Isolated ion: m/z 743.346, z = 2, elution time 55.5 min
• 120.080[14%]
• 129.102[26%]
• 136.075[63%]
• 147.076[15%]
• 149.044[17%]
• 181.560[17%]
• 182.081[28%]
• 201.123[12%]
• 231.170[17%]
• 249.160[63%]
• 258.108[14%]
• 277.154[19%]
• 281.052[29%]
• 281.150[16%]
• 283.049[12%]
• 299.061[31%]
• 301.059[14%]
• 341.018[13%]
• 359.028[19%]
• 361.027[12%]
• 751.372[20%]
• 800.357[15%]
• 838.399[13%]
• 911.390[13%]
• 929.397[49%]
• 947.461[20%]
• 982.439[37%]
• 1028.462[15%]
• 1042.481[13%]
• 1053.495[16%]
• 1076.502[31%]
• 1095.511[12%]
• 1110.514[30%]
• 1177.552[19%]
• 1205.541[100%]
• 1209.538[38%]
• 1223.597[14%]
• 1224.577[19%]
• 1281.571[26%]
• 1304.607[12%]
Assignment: YLGDDRNIEEVY 90%
PTMs: none
Molecular formula: C65H96N16O24
Theoretical neutral mass: 1484.6783 Da
Bond coverage: 5 of 11
Precursor neutral mass: 1484.677 Da
Order not fixed by the main ion series: Y1-L2, G3-I8
Fragment annotation: y1 (182.081), y2 (281.150), y10 (1209.538), b2 (277.154), b8 (947.461), b9 (1076.502), b10 (1205.541), b11 (1304.607), a2 (249.160), a10 (1177.552), imm Y (136.075)

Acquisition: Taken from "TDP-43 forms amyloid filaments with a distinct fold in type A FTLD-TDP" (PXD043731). The biological source of the sample is Homo sapiens. Proteins were proteolysed with chymotrypsin. Instrument: Orbitrap Eclipse, HCD.